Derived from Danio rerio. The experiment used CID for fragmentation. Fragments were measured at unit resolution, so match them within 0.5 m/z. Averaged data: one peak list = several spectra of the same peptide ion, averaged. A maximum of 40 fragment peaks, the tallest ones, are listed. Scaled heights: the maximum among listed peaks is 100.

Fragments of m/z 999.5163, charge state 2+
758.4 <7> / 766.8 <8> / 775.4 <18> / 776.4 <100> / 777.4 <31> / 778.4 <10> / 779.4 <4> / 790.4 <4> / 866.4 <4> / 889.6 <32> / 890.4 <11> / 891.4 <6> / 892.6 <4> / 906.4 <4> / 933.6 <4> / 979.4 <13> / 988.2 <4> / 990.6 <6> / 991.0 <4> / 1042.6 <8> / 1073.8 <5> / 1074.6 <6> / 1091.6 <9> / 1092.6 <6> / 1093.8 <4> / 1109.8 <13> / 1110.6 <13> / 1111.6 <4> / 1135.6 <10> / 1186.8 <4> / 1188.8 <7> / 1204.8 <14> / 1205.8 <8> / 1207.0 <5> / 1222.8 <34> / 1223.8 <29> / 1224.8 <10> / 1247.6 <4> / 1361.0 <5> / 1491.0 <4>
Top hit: LDYFVLSSALLPGLC(+57.02)DSK, probability 0.90
Modified residues: carbamidomethylation on C15
Molecular formula: C91H144N20O28S
Intensity explained: 66%
Cleavages seen: 5 of 17
Species: Danio rerio
Order not shown by the fragments: L1-V5, A9-L10, P12-K18
Matched peaks: y7-H2O+ = 758.4; y7+ = 776.4; y7+ 13C = 777.4; y8+ = 889.6; y8+ 13C = 890.4; parent-H2O++ = 990.6; y10+ = 1073.8; b10-H2O+ = 1091.6; b10-H2O+ 13C = 1092.6; b10+ = 1109.8; b11-H2O+ = 1204.8; b11-H2O+ 13C = 1205.8; b11+ = 1222.8; b11+ 13C = 1223.8; y12+ = 1247.6; y13+ = 1361.0